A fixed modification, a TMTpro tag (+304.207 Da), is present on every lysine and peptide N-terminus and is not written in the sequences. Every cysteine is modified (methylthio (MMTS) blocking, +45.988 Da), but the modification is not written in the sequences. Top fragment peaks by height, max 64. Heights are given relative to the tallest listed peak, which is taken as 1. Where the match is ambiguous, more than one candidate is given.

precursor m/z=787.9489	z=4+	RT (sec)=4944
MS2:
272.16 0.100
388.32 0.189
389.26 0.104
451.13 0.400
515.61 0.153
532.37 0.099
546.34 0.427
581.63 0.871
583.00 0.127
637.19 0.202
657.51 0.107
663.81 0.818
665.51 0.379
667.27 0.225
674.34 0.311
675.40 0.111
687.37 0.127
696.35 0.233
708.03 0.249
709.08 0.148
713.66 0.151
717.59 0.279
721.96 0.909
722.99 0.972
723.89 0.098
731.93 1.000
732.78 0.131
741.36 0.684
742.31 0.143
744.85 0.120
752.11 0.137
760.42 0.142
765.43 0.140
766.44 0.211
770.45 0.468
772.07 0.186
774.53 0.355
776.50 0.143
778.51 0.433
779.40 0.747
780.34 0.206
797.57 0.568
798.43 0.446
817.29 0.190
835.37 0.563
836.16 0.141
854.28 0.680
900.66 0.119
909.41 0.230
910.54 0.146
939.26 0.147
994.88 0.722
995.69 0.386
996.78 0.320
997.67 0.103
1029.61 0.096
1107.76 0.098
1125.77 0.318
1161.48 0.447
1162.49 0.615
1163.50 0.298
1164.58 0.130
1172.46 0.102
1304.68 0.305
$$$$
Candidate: QGALLLEQDGIIKPWM(ox)GGEISLR
Confidence: 0.90
Modified residues: oxidation on M16
Chemical formula: C129[13C]14H236N32[15N]4O40S
Precursor error: +1.7 ppm
Backbone bonds with an ion: 6 of 22
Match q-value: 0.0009
Taxon: Escherichia coli
Precursor neutral mass: 3147.766 Da
Residues whose order the peaks leave open: Q1-L6, Q8-D9, G10-I11, P14-R23
Fragment ions: 721.96 b11++ | 994.88 b13++ | 854.28 y12++ | 797.57 y11++ | 1161.48 y10 | 778.51 b12++ | 674.34 y6 or b4 | 939.26 y14++ | 900.66 b6 | 1029.61 b7

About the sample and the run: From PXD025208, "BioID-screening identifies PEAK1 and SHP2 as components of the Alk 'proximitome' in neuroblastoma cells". Source organism: Homo sapiens. The sample: strain: neuroblastoma cell line expressing inducible ALK-BirA*; material: cells; extract: streptavidin pull-down of biotinylated proteins. Digestion: trypsin. Fragmentation was carried out by CID, with Orbitrap Fusion Lumos as the instrument. Fragments were measured at unit resolution, so match them within 0.5 m/z.